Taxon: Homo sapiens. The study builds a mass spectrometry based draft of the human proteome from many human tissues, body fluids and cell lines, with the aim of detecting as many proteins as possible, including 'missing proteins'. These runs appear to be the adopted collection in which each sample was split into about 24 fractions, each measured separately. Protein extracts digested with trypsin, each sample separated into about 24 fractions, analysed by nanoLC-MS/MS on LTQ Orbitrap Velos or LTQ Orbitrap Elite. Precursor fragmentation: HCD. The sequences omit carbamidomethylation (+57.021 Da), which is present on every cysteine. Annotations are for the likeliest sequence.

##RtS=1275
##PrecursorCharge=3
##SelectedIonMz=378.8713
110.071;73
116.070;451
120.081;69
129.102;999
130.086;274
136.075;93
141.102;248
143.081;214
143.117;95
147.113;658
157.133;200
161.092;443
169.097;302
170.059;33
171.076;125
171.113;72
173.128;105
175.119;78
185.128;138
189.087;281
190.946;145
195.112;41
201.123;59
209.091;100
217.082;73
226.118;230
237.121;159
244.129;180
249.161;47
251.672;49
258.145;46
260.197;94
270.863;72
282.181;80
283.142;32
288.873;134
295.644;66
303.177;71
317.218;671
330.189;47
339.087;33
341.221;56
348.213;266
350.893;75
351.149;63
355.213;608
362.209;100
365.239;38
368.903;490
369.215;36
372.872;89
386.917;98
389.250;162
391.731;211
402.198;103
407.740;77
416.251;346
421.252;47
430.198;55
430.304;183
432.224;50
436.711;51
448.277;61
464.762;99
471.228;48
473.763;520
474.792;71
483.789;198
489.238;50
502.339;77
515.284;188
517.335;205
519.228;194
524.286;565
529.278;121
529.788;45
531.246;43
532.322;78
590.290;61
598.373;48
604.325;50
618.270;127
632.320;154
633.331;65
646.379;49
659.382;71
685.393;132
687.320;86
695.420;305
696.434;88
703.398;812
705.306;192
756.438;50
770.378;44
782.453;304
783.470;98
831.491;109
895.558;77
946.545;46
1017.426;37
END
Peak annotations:
y1: 147.11
y2: 260.20
y3: 317.22
y4: 430.30
y5: 517.34
y6: 646.38
y7: 703.40
y8: 831.49
y8^2: 416.25
y9^2: 473.76
y10^2: 524.29
b2: 189.09
b5: 489.24
b6: 618.27
b7: 705.31
y1-18: 129.10
y1-17: 130.09
y7-18: 685.39
y8-17^2: 407.74
y9-18^2: 464.76
y10-18^2: 515.28
b2-18: 171.08
a2: 161.09
parent-18^3: 372.87
int SLG: 258.15
int TDKG: 402.20
Interpretation: STDKGESLGIK
Confidence: 0.99
Mods: none
Molecular formula: C47H83N13O19
Precursor mass error: -0.7 ppm
Explained intensity: 46%
Source protein: Cysteine and glycine-rich protein 1 (CSRP1, P21291)
Organism: Homo sapiens